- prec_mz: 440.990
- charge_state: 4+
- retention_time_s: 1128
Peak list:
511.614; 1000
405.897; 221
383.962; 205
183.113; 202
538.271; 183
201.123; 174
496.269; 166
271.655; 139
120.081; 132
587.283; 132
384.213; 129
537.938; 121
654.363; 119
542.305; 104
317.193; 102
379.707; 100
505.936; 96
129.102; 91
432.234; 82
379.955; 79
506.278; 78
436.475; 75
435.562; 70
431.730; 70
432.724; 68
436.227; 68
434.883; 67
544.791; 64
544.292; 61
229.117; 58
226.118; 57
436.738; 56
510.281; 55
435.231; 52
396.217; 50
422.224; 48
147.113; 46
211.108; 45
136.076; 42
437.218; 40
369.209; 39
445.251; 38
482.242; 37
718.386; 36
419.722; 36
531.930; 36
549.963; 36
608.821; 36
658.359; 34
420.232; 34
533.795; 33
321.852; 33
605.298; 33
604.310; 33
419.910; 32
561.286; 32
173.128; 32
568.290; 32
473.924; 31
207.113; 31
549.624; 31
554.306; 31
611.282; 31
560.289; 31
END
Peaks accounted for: y3 +AAR (317.193) | y4 +Q (445.251) | y5 +P (542.305) | y5++ (271.655) | y13++ (654.363) | y14++ +Q (718.386) | y15+++ +P (511.614) | y15++++ (383.962) | b2 +EV (229.117) | b15+++ (505.936) | b2-H2O (211.108) | a2 (201.123) | p-NH3++++ (436.738) | y15++++ 13C (384.213)
Top candidate: EVPQAASKTHGLPQAAR
Match confidence: 0.90
PTMs: none; Formula: C75H125N25O24; Monoisotopic mass: 1759.9329 Da; Explained intensity: 41%; Cleavages seen: 7 of 16; Observed mass: 1759.931 Da

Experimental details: Experimental condition: run type: standard. Peptide fragmentation: HCD. Material: synthetic peptides.